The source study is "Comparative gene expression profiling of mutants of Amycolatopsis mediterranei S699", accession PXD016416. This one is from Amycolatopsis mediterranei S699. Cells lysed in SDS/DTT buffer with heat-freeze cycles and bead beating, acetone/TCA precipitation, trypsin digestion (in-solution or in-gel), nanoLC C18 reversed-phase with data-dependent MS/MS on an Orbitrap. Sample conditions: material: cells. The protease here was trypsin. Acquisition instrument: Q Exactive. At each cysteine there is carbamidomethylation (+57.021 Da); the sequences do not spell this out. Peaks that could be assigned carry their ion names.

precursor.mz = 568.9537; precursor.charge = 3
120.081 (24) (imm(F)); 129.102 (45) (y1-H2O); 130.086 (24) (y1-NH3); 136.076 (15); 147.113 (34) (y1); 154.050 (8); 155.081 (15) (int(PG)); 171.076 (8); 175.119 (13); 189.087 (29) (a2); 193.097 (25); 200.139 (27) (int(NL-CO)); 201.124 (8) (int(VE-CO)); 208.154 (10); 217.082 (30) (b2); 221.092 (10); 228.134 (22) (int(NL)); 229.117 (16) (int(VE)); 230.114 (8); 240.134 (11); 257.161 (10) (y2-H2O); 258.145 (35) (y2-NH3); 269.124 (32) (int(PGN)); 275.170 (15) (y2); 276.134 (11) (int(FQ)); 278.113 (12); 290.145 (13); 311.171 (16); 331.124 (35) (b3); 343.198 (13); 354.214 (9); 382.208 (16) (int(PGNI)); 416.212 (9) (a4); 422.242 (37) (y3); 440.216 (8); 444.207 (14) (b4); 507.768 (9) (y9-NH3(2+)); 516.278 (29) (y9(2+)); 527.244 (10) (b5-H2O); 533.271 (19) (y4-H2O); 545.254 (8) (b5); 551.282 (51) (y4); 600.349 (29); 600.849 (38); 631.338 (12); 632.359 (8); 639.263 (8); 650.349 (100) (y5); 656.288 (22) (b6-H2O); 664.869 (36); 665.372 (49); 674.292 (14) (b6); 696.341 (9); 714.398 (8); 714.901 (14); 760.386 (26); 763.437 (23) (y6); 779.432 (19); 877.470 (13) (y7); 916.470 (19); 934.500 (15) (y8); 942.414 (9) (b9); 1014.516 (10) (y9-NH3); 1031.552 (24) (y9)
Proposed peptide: SENLTEPGNIVEFQK
Conf.: 0.99
Competing matches: none in contention
Error: +1.5 ppm
Share of listed intensity explained: 65%
Bonds covered: 13 of 14
Measured neutral mass: 1703.839 Da